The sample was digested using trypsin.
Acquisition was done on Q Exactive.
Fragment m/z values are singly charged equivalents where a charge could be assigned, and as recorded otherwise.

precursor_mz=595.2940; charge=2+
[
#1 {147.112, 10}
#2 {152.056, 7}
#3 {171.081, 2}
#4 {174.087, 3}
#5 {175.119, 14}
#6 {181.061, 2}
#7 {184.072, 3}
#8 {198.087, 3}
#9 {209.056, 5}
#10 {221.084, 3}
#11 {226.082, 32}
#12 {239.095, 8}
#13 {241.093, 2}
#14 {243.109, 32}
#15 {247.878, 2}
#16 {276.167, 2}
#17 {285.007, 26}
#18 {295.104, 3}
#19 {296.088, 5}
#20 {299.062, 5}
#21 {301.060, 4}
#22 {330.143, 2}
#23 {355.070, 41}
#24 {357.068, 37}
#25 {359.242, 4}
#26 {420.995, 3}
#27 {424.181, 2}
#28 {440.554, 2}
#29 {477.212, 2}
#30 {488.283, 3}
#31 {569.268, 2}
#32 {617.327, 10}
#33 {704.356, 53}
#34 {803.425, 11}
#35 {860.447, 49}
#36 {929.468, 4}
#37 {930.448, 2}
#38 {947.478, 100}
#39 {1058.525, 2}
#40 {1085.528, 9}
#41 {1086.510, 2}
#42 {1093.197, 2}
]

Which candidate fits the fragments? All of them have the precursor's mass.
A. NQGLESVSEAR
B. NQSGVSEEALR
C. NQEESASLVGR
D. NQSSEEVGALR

B, which is NQSGVSEEALR. Matched b and y ion counts: 3 for A, 10 for B, 3 for C and 6 for D.

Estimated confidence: 99%
Interpreted peaks: y9 = 947.478; y6 = 704.356; y8 = 860.447; b2 = 243.109; b2-NH3 = 226.082; y1 = 175.119; y7 = 803.425; y5 = 617.327; y9-H2O = 929.468; y3 = 359.242; y4 = 488.283; y9-NH3 = 930.448; b3 = 330.143